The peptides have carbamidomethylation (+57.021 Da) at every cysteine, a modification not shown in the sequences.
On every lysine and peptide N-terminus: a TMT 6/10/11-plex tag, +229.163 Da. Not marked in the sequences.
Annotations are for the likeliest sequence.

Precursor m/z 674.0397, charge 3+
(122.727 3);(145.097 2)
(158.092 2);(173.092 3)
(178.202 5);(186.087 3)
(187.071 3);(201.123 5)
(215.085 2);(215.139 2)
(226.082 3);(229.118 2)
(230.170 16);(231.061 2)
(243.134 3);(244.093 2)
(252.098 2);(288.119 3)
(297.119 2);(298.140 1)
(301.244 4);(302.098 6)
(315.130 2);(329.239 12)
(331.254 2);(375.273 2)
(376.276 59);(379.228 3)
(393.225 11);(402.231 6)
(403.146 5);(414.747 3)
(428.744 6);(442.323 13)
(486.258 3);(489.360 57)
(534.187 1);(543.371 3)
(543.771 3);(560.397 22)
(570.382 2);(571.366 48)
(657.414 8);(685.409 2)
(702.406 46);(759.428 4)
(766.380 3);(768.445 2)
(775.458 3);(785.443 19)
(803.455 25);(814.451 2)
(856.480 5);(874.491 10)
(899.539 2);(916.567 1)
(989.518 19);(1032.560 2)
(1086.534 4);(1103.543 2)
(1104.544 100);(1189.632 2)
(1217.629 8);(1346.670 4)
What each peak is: 1104.544 [b8], 376.276 [y1], 489.360 [y2], 571.366 [b3], 702.406 [b4], 803.455 [b5], 560.397 [y3], 785.443 [b5-H2O], 989.518 [b7], 230.170 [cleaved tag], 442.323 [b2], 329.239 [b1], 874.491 [b6], 1217.629 [b9], 657.414 [y4-NH3], 302.098 [int. ADD], 201.123 [int. DL-CO], 403.146 [int. TADD], 856.480 [b6-H2O], 1086.534 [b8-H2O], 1346.670 [b10], 301.244 [a1], 775.458 [a5], 226.082 [int. EN-H2O], 288.119 [int. TAD], 243.134 [int. LE], 543.371 [a3], 173.092 [int. TA], 186.087 [int. NA], 187.071 [int. AD], 158.092 [int. NA-CO], 231.061 [int. DD], 145.097 [int. TA-CO], 229.118 [int. DL], 244.093 [int. EN], 297.119 [int. ENA-H2O], 1189.632 [a9], 215.139 [int. LE-CO], 899.539 [y6-NH3], 315.130 [int. ENA], 916.567 [y6]
Candidates, best first:
1. VLEMTADDLENALK (very strong)
Modifications: only the fixed ones
Molecular formula: C82[13C]8H152N18[15N]2O29S
Calculated monoisotopic mass: 2019.0964 Da
Precursor error: +0.4 ppm
Bonds covered: 13 of 13
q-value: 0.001
Peptide ends: one end was not made by the enzyme

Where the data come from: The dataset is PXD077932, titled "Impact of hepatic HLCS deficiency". Material from Mus musculus was analysed. Sample details: run type: fraction series; material: liver; genotype: Hlcs floxed; time: 24 h fasted; tmt mix: eGFP-injected control and iCre-injected Hlcs liver knockout; fraction: 2. Proteins were subjected to digestion with trypsin. MS2 spectra: HCD, acquired on Orbitrap Fusion Lumos.